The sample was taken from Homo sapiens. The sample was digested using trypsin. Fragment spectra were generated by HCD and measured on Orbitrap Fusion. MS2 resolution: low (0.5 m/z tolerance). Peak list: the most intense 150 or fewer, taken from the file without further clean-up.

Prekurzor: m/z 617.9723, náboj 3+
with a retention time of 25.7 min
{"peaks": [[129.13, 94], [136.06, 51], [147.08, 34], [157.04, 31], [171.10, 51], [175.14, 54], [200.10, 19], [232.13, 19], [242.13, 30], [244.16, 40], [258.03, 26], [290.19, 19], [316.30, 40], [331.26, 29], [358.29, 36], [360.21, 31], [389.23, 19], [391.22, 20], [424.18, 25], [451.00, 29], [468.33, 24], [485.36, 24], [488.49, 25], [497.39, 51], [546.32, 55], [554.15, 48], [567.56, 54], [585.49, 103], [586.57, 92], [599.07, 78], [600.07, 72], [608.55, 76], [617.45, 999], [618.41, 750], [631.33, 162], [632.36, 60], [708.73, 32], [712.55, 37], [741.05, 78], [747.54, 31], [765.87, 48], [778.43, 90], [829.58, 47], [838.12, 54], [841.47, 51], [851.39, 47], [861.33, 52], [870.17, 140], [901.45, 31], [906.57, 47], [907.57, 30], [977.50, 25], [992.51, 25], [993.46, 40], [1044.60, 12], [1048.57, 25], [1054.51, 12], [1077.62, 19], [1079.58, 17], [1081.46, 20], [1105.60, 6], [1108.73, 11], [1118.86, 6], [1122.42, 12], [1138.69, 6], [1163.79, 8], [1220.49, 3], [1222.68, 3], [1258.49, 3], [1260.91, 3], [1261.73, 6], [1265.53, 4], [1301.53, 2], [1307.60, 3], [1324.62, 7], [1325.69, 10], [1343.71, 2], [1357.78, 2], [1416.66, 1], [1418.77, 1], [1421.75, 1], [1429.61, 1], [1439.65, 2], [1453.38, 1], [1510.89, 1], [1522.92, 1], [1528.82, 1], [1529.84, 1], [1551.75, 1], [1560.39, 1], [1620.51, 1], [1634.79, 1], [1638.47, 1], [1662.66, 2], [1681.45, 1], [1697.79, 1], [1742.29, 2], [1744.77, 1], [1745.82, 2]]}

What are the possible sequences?
IGSNGVEM[Oxidation]AAKFPSGSQR
Confidence: near certain, 99%

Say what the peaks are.
631.33	y6
870.17	y17 2+
778.43	y7
741.05	y14 2+
632.36	y6 M+1
175.14	y1
171.10	b2
841.47	y16 2+
906.57	y8
316.30	y6 2+
712.55	y13 2+
157.04	y1-H2O
907.57	y8 M+1
258.03	b3
977.50	y9
1048.57	y10
1324.62	y12

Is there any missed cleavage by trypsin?
1: after K11.

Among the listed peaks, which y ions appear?
y1, y6, y7, y8, y9, y10, y12, y13, y14, y16 and y17.